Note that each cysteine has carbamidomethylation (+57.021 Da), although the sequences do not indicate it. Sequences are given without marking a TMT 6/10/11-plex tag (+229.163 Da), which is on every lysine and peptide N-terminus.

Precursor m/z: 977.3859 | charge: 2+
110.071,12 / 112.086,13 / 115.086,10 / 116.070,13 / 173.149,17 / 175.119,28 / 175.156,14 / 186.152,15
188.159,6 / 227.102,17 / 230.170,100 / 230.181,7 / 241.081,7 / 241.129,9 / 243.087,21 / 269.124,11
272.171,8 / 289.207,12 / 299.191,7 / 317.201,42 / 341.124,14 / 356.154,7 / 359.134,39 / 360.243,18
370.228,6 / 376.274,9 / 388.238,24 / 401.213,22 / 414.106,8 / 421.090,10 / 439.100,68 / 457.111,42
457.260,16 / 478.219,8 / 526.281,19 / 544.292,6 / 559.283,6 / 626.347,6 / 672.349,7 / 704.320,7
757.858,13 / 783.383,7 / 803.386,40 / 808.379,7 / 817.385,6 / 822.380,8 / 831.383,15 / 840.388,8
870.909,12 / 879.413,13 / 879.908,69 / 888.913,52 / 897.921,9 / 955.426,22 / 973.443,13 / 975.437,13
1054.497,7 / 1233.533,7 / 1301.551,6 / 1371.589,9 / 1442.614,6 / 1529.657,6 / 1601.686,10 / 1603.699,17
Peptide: SAS[+79.9663]S[+79.9663]GAEGDVSSEREP
Est. probability: 0.80
Alternatives: SAS[+79.9663]SGAEGDVS[+79.9663]SEREP (confidence 0.10); SAS[+79.9663]SGAEGDVSS[+79.9663]EREP (confidence 0.10)
Too few site-determining ions to place the modification firmly.
Taxon: Homo sapiens
Assignments for the first candidate:
116.07 y1
401.21 y3
704.32 y6
803.39 y7
975.44 y9
317.20 b1
388.24 b2
227.10 y2-H2O
1301.55 y13-H3PO4
370.23 b2-H2O
457.26 b3-H3PO4
289.21 a1
360.24 a2
112.09 imm. R-NH3
230.17 cleaved tag

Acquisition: Sample origin: Homo sapiens. The sample: material: biliary tract cancer cells; strain: KKU-100; time: 15 min; extract: Fe(III)-IMAC phosphopeptide enrichment. Protein digestion was performed with trypsin. The data come from Q Exactive.